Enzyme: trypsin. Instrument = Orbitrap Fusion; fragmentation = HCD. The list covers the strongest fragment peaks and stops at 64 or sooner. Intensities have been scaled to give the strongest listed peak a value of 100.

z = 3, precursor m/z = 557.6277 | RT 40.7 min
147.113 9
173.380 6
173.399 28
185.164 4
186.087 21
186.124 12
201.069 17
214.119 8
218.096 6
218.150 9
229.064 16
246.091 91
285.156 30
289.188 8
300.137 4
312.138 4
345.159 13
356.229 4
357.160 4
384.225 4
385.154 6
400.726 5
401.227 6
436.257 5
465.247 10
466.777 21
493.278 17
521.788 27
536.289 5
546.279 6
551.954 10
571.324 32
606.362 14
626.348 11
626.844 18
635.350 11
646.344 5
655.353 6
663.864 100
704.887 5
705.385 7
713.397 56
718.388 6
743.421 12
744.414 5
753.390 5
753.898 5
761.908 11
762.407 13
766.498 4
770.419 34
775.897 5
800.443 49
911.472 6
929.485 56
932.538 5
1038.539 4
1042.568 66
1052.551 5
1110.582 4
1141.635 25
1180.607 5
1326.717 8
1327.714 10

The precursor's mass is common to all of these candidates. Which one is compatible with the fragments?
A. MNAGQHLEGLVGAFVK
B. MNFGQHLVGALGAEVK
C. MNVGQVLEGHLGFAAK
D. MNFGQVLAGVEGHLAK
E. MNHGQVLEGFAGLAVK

Which one? C, MNVGQVLEGHLGFAAK.

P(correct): 0.99
Labelled peaks: 147.113 y1+; 186.087 int(GQ); 186.124 int(NV-CO); 214.119 int(NV); 218.096 a2+; 218.150 y2+; 229.064 b2-NH3+; 246.091 b2+; 285.156 int(VGQ); 289.188 y3+; 345.159 b3+; 384.225 int(VGQV); 385.154 b4-NH3+; 400.726 y8++; 436.257 y4+; 465.247 y9++; 493.278 y5+; 521.788 y10++; 551.954 p-NH3+++; 571.324 y11++; 606.362 y6+; 626.348 y12-H2O++; 626.844 y12-NH3++; 635.350 y12++; 655.353 y13-NH3++; 663.864 y13++; 704.887 y14-NH3++; 705.385 y14-NH3++ M+1; 713.397 y14++; 743.421 y7+; 761.908 y15-NH3++; 762.407 y15-NH3++ M+1; 770.419 y15++; 800.443 y8+; 911.472 y9-H2O+; 929.485 y9+; 1042.568 y10+; 1141.635 y11+; 1326.717 y13+; 1327.714 y13+ M+1